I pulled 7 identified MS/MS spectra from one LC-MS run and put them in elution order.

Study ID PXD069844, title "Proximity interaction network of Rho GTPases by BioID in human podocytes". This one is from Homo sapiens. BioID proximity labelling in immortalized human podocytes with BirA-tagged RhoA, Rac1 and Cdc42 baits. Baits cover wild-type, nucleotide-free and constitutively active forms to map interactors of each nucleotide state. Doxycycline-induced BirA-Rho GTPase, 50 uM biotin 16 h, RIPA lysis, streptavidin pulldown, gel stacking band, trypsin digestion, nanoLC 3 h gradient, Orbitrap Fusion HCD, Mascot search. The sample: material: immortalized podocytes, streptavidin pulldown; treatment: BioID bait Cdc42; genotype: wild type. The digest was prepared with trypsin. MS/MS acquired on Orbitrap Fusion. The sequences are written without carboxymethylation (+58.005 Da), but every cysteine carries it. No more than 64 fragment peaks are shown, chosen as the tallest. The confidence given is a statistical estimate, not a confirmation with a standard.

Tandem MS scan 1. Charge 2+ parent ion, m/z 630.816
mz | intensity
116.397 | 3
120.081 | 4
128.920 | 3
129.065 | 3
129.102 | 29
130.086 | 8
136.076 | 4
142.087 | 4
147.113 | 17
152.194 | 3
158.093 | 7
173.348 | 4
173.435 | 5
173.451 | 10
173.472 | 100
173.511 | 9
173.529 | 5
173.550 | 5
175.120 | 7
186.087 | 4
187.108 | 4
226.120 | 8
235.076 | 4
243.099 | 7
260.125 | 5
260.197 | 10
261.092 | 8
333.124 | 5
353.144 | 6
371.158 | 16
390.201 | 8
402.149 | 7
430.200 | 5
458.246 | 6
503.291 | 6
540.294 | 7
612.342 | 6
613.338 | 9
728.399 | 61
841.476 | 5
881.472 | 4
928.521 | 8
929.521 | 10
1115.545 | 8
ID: NAM(+15.99)SLPQLNEK, very strong
Mods: oxidation on M3; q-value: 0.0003
Peak assignments: 129.102 (y1-H2O), 130.086 (y1-NH3), 147.113 (y1), 158.093 (a2), 186.087 (b2), 333.124 (b3), 390.201 (y3), 402.149 (b4-H2O), 503.291 (y4), 613.338 (y5-H2O), 728.399 (y6), 841.476 (y7), 928.521 (y8)

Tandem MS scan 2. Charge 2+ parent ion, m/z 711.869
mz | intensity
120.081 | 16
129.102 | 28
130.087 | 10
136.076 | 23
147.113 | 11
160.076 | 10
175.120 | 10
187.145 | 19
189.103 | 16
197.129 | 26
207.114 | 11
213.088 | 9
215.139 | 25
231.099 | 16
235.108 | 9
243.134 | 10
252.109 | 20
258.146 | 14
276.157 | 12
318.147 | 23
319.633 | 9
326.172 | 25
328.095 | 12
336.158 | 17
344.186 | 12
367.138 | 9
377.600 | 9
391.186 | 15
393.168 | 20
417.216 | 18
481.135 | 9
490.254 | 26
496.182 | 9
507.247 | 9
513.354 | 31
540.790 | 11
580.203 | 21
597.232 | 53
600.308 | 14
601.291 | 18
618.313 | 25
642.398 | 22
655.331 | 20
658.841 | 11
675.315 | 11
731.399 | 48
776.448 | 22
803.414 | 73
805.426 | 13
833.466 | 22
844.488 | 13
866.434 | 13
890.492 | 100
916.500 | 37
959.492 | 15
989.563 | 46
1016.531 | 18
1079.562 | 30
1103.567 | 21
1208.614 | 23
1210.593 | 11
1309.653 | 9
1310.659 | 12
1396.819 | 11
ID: ITEYLCEPLRK, very strong
Mods: only the fixed ones; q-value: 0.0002
Peak assignments: 129.102 (y1-H2O), 130.087 (y1-NH3), 136.076 (Imm-Y), 147.113 (y1), 187.145 (a2), 197.129 (b2-H2O), 215.139 (b2), 326.172 (b3-H2O), 344.186 (b3), 507.247 (b4), 513.354 (y4), 642.398 (y5), 655.331 (y10^2+), 803.414 (y6), 916.500 (y7), 1079.562 (y8), 1208.614 (y9), 1309.653 (y10), 1310.659 (y10 isotope)

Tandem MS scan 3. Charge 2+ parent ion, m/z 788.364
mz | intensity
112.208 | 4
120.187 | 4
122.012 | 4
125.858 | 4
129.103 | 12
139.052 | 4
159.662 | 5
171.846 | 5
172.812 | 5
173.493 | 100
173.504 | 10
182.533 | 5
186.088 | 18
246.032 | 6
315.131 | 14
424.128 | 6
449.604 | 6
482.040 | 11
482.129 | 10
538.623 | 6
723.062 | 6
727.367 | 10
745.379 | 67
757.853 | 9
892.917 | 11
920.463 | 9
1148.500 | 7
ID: NAELCEIPPTSDTK, strong
Mods: only the fixed ones; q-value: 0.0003
Peak assignments: 129.103 (y1-H2O), 186.088 (b2), 315.131 (b3), 727.367 (y7-H2O), 745.379 (y7), 1148.500 (y10)

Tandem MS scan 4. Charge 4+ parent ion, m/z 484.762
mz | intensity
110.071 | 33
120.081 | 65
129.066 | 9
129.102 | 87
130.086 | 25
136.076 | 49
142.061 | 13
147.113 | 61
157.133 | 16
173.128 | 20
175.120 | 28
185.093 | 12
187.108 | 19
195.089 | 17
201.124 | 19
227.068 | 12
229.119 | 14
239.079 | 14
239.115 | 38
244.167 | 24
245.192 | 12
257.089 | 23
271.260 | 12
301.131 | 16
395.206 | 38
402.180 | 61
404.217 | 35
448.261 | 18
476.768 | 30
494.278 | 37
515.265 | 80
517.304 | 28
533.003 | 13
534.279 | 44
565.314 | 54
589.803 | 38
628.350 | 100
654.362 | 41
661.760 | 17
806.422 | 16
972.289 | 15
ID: THYILIQDGGALHIGAEK, very strong
Mods: none; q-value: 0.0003
Peak assignments: 110.071 (Imm-H), 129.066 (internal-GA), 129.102 (y1-H2O), 130.086 (y1-NH3), 136.076 (Imm-Y), 147.113 (y1), 239.115 (b2), 301.131 (internal-HY), 402.180 (b3), 404.217 (y4), 448.261 (y9^2+), 476.768 (y10^2+), 515.265 (b4), 517.304 (y5), 534.279 (y11^2+), 589.803 (y12-NH3^2+), 628.350 (b5), 654.362 (y6)

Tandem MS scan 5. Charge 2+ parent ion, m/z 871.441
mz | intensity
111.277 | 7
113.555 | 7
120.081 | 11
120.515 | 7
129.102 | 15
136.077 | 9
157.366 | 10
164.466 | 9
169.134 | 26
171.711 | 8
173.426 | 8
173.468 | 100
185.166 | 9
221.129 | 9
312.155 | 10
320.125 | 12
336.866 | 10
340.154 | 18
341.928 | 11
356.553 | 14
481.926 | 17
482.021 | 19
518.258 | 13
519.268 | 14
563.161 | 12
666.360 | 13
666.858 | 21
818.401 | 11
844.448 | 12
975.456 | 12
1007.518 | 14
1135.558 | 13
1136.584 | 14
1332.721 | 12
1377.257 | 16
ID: (-17.03)-QEVAPVQYNIVEQNK, strong
Mods: cyclisation to pyroglutamate on the N-terminus; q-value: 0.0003
Peak assignments: 129.102 (y1-H2O), 136.077 (Imm-Y), 312.155 (a3), 340.154 (b3), 518.258 (y4), 666.360 (y11^2+), 666.858 (y11^2+ isotope), 844.448 (y7), 1007.518 (y8), 1135.558 (y9)

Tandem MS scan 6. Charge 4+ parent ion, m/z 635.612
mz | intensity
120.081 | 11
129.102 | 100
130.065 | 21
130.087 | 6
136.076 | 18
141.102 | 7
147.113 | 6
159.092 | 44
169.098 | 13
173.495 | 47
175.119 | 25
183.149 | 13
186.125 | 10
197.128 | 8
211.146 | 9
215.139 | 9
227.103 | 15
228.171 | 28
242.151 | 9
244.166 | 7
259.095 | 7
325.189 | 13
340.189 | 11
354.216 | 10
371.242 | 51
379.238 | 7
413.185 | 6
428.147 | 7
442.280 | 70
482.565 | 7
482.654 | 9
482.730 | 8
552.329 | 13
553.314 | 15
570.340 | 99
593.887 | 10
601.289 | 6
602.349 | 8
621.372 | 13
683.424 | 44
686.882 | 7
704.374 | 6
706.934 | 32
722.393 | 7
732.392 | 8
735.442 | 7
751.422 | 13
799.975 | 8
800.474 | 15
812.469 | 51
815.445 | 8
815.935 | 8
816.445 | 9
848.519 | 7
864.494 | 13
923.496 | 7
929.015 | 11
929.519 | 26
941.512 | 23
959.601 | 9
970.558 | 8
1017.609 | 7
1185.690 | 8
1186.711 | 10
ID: VKPAPLEIKPLPEWEELQAPVR, very strong
Mods: none; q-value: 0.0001
Peak assignments: 141.102 (internal-PA-CO), 159.092 (Imm-W), 169.098 (internal-PA), 175.119 (y1), 186.125 (y3^2+), 197.128 (internal-PV), 211.146 (b2-NH3), 227.103 (internal-PE), 228.171 (b2), 242.151 (internal-LQ), 259.095 (internal-EE), 340.189 (internal-PLE), 354.216 (y3-NH3), 371.242 (y3), 379.238 (b4-NH3), 413.185 (internal-PEW), 442.280 (y4), 553.314 (y5-NH3), 570.340 (y5), 593.887 (b11^2+), 683.424 (y6), 706.934 (b13^2+), 735.442 (b7), 799.975 (b14^2+), 800.474 (b14^2+ isotope), 812.469 (y7), 848.519 (b8), 864.494 (b15^2+), 923.496 (y8-H2O), 929.015 (b16^2+), 941.512 (y8), 959.601 (b9-NH3)

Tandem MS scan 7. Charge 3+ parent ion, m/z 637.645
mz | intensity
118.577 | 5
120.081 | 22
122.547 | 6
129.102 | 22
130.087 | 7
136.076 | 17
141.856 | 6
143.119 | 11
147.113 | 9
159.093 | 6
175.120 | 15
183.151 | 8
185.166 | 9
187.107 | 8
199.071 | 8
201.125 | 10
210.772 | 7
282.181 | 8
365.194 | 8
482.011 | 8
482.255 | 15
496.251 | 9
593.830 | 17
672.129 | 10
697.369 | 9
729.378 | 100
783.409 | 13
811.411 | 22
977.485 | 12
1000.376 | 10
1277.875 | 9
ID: ERPGLGSNPCIPFFYR, strong
Mods: only the fixed ones; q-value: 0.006
Peak assignments: 120.081 (Imm-F), 136.076 (Imm-Y), 175.120 (y1), 365.194 (y5^2+), 697.369 (b7), 729.378 (y5), 811.411 (b8)